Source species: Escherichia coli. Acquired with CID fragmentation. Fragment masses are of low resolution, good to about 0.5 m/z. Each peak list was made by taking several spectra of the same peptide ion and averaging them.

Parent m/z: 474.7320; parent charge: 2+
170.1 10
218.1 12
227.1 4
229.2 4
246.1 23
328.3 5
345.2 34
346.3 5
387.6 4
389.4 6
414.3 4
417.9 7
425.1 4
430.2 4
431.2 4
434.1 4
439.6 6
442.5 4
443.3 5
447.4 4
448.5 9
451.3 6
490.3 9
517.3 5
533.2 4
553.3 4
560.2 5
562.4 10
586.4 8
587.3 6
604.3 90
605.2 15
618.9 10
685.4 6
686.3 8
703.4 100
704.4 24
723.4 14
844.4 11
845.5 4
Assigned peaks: y4 (490.3), y5 +N (604.3), y6 +V (703.4), y7^2 +M (417.9), b2 +NM (246.1), b3 +V (345.2), b5 +NT (560.2), y5-H2O (586.4), y6-H2O (685.4), y6-NH3 (686.3), b2-NH3 (229.2), b3-NH3 (328.3), a2 (218.1), a4 (431.2), y5 iso1 (605.2), y6 iso1 (704.4)
Top hit: NMVNTVDR - 99%
Theoretical neutral mass: 947.4495 Da; Intensity explained: 71%; Residues the ladder does not order: V6-R8